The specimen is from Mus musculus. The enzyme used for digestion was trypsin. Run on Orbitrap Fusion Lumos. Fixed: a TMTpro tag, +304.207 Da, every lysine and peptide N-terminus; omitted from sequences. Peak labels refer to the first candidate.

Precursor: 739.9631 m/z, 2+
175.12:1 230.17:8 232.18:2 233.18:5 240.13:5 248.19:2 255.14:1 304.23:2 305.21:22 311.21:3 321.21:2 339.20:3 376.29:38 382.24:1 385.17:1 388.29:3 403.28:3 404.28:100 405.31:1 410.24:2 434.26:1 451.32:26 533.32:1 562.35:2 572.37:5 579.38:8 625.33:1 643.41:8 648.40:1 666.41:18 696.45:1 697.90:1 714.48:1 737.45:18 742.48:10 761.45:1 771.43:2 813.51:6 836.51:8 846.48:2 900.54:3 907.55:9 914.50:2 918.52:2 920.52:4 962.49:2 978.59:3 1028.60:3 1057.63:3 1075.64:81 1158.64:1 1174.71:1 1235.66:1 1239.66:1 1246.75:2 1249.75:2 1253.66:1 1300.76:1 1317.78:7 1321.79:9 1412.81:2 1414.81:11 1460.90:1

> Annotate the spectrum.
  404.28 b1
  1075.64 y8
  376.29 a1
  451.32 y1
  305.21 whole tag
  666.41 y3
  737.45 y4
  742.48 b5
  907.55 y6
  579.38 y2
  836.51 y5
  643.41 b4
  813.51 b6
  572.37 b3
  240.13 internal PAA
  339.20 internal PAAV
  1028.60 b8
  1057.63 y8-H2O
  978.59 y7
  900.54 b7
  410.24 internal PAAVA
  562.35 y2-NH3
  648.40 y3-H2O
  714.48 a5

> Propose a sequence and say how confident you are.
VPAAVASQK [confident, 99%]

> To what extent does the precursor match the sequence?
The calculated m/z equals 739.9630; accordingly, the error equals +0.2 ppm.

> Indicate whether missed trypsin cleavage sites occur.
No missed cleavages.

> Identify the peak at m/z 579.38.
The ion y2 accounts for m/z 579.38: the last 2 residues (QK), charge 1+.